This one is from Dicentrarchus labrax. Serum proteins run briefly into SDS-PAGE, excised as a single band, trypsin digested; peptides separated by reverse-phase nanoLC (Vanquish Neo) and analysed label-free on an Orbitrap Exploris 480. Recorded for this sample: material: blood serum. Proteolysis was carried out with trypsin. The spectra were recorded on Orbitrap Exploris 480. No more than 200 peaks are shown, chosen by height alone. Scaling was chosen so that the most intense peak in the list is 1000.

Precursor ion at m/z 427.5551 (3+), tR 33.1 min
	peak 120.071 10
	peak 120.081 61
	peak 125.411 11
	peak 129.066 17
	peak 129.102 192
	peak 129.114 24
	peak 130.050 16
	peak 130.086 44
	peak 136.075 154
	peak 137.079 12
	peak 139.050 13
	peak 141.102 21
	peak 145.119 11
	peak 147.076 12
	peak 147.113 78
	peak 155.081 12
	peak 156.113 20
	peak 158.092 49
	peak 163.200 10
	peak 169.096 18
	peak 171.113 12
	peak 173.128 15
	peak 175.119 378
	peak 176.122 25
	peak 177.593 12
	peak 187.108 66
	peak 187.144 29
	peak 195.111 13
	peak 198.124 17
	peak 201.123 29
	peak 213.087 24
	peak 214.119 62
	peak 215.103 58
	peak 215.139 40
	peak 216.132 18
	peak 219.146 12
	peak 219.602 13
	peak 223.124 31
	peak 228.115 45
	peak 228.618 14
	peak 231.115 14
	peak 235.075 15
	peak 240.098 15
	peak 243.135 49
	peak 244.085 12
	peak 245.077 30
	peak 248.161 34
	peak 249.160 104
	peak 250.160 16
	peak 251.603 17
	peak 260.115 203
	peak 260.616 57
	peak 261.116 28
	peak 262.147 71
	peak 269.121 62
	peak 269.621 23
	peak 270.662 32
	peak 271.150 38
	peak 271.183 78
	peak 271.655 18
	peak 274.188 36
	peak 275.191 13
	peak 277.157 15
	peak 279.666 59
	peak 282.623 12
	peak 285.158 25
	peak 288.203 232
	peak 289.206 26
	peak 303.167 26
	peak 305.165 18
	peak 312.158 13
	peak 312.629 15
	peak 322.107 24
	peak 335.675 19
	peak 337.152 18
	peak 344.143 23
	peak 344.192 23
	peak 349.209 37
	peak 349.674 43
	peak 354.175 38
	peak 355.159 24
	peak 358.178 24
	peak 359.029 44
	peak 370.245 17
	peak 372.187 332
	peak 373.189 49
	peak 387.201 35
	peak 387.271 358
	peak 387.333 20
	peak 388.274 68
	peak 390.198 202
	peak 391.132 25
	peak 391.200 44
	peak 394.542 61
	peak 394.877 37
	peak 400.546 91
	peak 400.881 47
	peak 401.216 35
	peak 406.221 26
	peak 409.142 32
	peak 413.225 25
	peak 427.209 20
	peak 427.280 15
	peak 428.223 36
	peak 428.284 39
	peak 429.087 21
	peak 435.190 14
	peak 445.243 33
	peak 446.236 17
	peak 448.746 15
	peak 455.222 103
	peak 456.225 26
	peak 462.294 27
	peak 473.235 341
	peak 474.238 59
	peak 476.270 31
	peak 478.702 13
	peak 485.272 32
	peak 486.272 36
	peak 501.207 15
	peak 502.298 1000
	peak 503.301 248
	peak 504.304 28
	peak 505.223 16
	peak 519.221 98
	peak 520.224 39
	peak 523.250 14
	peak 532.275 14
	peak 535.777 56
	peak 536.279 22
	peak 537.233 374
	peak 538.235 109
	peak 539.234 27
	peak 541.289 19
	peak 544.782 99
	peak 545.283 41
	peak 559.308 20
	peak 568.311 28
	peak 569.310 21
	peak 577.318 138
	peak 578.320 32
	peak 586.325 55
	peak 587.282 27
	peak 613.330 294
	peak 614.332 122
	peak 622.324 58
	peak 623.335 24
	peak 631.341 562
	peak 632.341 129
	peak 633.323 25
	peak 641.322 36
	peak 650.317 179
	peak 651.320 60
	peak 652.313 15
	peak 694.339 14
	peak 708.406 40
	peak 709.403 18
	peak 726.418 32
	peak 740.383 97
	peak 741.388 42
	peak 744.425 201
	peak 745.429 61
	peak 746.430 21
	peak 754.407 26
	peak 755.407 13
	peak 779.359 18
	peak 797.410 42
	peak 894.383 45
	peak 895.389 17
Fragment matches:
mz,ion
502.298,y4
631.341,y5
175.119,y1
537.233,b5
387.271,y3
473.235,b5-CH4SO
372.187,b4-H2O
613.330,y5-H2O
503.301,y4 isotope
288.203,y2
260.115,b5-H2O++
390.198,b4
744.425,y6
650.317,b6
632.341,y5 isotope
614.332,y5-H2O isotope
538.235,b5 isotope
519.221,b5-H2O
388.274,y3 isotope
187.108,internal-DV-CO
269.121,b5++
745.429,y6 isotope
651.320,b6 isotope
474.238,b5-CH4SO isotope
622.324,a6
215.103,internal-DV
260.616,b5-H2O++ isotope
243.135,internal-LE
158.092,y1-NH3
373.189,b4-H2O isotope
894.383,b8
391.200,b4 isotope
215.139,internal-LE-CO
520.224,b5-H2O isotope
409.142,internal-SSSM[Oxidation]
485.272,y4-NH3
726.418,y6-H2O
245.077,internal-ED
504.304,y4 2nd isotope
261.116,b5-H2O++ 2nd isotope
539.234,b5 2nd isotope
303.167,b3
289.206,y2 isotope
406.221,parent-CH4SO+++
176.122,y1 isotope
285.158,b3-H2O
322.107,internal-SSM[Oxidation]
129.114,immonium R
269.621,b5++ isotope
344.143,internal-EDV
746.430,y6 2nd isotope
779.359,b7
216.132,b2
370.245,y3-NH3
198.124,b2-H2O
895.389,b8 isotope
446.236,y7++
235.075,internal-SM[Oxidation]
435.190,internal-SSM[Oxidation]L
Peptide call: KSSSM[Oxidation]LEDVLR
ID confidence: 99%
Calculated monoisotopic mass: 1279.6442 Da; Precursor mass error: -0.6 ppm; Matched intensity: 65%; Cleavages seen: 9 of 10